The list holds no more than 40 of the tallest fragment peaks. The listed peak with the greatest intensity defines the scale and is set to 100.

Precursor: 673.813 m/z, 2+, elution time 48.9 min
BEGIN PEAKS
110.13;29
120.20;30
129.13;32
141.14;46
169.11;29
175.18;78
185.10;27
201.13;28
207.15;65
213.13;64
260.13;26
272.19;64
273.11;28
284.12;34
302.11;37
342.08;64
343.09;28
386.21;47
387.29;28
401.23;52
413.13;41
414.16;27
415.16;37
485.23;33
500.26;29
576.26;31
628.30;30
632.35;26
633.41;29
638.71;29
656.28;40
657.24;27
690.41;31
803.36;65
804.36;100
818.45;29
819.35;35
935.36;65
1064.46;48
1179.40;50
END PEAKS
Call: APDEMGNFVNPR (prob. 0.99)
Mods: none | Formula: C57H87N17O19S | Matched intensity: 32% | From protein: Putative DNA-directed RNA polymerase beta subunit 1 (SPN3US_0023, G5DEB6) | Position in protein: 112-123 | Organism: Salmonella phage
Fragment annotation:
175.18  y1
272.19  y2
386.21  y3
485.23  y4
632.35  y5
803.36  y7
638.71  y11(2+)
169.11  b2
284.12  b3
413.13  b4
141.14  a2
120.20  imm(F)

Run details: Species sampled: Salmonella phage SPN3US. The sample: material: cells; medium: M9CA medium with glucose. Proteolytic enzyme: trypsin. Measured on Orbitrap Fusion Lumos. MS2 resolution: low (0.5 m/z tolerance).